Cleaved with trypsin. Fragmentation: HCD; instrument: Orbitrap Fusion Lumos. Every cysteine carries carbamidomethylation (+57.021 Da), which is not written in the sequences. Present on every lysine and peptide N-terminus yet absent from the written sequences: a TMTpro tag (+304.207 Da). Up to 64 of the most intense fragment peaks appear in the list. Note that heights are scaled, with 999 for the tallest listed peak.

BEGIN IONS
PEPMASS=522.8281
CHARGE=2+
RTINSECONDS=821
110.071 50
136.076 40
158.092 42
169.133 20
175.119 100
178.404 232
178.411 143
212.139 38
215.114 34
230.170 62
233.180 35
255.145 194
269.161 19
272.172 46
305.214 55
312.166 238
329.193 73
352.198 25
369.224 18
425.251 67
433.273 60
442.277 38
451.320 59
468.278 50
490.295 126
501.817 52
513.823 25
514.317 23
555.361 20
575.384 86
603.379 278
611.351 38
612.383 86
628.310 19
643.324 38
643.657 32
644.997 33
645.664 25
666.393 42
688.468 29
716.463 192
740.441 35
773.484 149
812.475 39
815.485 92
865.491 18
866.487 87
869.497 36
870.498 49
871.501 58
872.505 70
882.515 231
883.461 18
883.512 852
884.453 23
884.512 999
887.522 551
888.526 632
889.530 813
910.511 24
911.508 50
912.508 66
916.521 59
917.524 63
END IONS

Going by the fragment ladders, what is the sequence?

The uncharged mass of the precursor at m/z 522.8281 (2+) is 1043.642 Da.

Series: y; read from: C-terminus; start: water plus a proton (19.018):
y1 175.119: +156.101 = R
y2 272.172: +97.053 = P
y3 329.193: +57.021 = G
y4 442.277: +113.084 = L/I
y5 555.361: +113.084 = L/I
y6 612.383: +57.022 = G
What remains between the final y ion and the whole peptide (MH+)? 432.27 = Q with the terminal +304.21

From a start of one proton (1.007), the b ions read from the N-terminal end:
b1 433.273: +432.266 = Q with the terminal +304.21
b2 490.295: +57.022 = G
b3 603.379: +113.084 = L/I
b4 716.463: +113.084 = L/I
b5 773.484: +57.021 = G
Step from the last b ion to MH+ less water: 253.15 = possibly P + R

Result: QGLLGPR, 1043.641 Da (calculated). The masses do not tell L from I, so that choice is not read from the ladders.

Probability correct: 99%
Identified fragments: y1-17 158.092 | y1 175.119 | y2-17 255.145 | y2 272.172 | whole tag 305.214 | y3-17 312.166 | y3 329.193 | y4-17 425.251 | b1 433.273 | y4 442.277 | b2 490.295 | precursor-18^2 513.823 | precursor-17^2 514.317 | y5 555.361 | a3 575.384 | b3 603.379 | y6 612.383 | a4 688.468 | b4 716.463 | b5 773.484